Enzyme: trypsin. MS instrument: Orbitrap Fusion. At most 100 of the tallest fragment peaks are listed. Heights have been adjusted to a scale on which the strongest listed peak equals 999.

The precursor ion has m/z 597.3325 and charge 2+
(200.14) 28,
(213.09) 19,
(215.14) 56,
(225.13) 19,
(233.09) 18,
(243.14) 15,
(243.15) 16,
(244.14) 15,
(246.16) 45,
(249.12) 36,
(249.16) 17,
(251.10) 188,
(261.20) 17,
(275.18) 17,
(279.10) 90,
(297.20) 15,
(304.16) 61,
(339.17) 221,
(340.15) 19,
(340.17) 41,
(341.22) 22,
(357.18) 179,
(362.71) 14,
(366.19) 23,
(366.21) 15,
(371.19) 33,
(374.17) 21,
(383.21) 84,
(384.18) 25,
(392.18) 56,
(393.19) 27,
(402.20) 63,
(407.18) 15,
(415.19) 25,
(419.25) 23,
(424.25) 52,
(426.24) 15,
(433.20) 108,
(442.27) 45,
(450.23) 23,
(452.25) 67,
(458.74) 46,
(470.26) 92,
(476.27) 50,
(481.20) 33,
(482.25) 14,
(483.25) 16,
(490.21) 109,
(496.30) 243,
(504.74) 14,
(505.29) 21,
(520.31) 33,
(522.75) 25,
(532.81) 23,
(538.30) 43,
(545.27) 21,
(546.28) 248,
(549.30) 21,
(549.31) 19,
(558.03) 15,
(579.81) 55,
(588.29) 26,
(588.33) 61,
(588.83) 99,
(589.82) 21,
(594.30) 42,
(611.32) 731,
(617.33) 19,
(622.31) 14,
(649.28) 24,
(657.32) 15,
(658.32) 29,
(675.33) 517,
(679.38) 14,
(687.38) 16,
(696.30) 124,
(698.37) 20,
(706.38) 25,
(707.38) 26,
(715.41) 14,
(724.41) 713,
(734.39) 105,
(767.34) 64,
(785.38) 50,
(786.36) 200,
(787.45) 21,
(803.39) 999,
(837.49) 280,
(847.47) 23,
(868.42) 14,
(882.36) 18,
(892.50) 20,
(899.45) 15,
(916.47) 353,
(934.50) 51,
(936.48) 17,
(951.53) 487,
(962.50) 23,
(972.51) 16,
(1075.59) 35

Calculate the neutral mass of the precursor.
1192.650 Da. Working: subtract the proton mass 1.00728 from the m/z, then multiply by 2.

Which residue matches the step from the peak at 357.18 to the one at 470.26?
Gap: 113.08 | Match: leucine or isoleucine (L/I) | Residue mass: 113.08

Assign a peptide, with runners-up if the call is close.
* EINLIDLHAR | confident

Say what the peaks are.
  225.13 b2-H2O+
  246.16 y2+
  339.17 b3-H2O+
  341.22 internal INL
  357.18 b3+
  362.71 y6++
  366.19 y3-NH3+
  383.21 y3+
  419.25 y7++
  442.27 a4+
  452.25 b4-H2O+
  470.26 b4+
  476.27 y8++
  496.30 y4+
  532.81 y9++
  588.33 parent-H2O++
  594.30 y5-NH3+
  611.32 y5+
  698.37 b6+
  707.38 y6-NH3+
  724.41 y6+
  837.49 y7+
  934.50 y8-NH3+
  951.53 y8+
Another precursor seems to contribute: DYIQEIEER (2+), giving b2+ 279.10, y2+ 304.16, b3+ 392.18, y3+ 433.20, y4+ 546.28, b5+ 649.28, y5+ 675.33, y6+ 803.39, y7+ 916.47